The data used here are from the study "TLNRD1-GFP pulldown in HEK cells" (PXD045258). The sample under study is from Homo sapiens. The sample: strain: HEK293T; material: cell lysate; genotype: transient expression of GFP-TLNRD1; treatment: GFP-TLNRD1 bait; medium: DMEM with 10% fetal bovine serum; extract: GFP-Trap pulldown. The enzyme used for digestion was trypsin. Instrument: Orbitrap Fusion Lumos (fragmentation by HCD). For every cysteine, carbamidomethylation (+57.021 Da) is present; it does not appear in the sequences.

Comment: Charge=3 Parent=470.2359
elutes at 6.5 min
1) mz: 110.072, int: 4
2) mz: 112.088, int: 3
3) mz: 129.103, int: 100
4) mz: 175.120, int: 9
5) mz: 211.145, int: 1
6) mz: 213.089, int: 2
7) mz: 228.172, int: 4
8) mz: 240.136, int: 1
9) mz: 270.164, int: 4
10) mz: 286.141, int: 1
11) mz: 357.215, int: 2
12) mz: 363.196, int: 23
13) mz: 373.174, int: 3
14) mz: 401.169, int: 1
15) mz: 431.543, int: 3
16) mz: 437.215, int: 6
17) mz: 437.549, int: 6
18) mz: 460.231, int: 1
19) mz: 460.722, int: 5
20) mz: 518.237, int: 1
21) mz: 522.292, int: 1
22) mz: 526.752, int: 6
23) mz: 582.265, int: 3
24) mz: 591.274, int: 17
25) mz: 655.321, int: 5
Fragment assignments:
175.12	y1
270.16	y4^2+
363.20	y6^2+
526.75	y9^2+
591.27	y10^2+
655.32	y11^2+
437.22	y11^3+
228.17	b2
357.22	b3
522.29	y4-NH3
460.23	y8-H2O^2+
460.72	y8-NH3^2+
518.24	y9-NH3^2+
582.27	y10-H2O^2+
211.15	b2-NH3
213.09	DP internal
373.17	KED internal
110.07	imm H
112.09	imm R-NH3
437.55	y11^3+ M+1
Top candidate: VKEDPDGEHARR [0.99]
Modified residues: none | Formula: C57H93N21O21 | Calculated mass: 1407.6855 Da | Share of listed intensity explained: 50% | Bonds covered: 6 of 11 | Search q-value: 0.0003 | From protein: Heterogeneous nuclear ribonucleoprotein M (HNRNPM, P52272) | Protein's organism: Homo sapiens | Observed mass: 1407.686 Da